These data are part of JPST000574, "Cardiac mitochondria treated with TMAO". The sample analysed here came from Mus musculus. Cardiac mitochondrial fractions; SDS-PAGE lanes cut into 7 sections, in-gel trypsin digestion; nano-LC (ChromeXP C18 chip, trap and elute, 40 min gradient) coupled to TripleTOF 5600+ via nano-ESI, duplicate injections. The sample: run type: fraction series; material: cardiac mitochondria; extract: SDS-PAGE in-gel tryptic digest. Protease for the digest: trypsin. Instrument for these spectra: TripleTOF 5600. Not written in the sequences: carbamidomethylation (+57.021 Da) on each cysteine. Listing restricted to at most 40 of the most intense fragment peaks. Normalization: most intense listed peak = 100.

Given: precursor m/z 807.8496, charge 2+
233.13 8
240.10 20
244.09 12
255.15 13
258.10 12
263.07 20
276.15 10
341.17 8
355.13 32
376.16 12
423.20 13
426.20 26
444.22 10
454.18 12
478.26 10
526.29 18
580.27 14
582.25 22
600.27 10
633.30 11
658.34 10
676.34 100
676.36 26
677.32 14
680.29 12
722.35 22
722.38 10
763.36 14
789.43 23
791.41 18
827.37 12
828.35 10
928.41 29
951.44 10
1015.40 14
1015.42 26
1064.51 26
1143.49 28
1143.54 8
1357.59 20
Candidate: EQDVQSTFQEM[Oxidation]EK, probability 0.99
Modified residues: oxidation on M11; Theoretical neutral mass: 1613.6879 Da; Precursor error: -2.0 ppm; Intensity explained: 39%; Neutral mass: 1613.685 Da; Order taken from the database: E1-Q2, D3-V4, Q9-E10, E12-K13
Peaks accounted for: 276.15 [y2], 423.20 [y3], 680.29 [y5], 827.37 [y6], 928.41 [y7], 1015.42 [y8], 1143.49 [y9], 1357.59 [y11], 258.10 [b2], 600.27 [b5], 763.36 [y6-CH4SO], 951.44 [y8-CH4SO], 240.10 [b2-H2O], 355.13 [b3-H2O], 454.18 [b4-H2O], 582.25 [b5-H2O]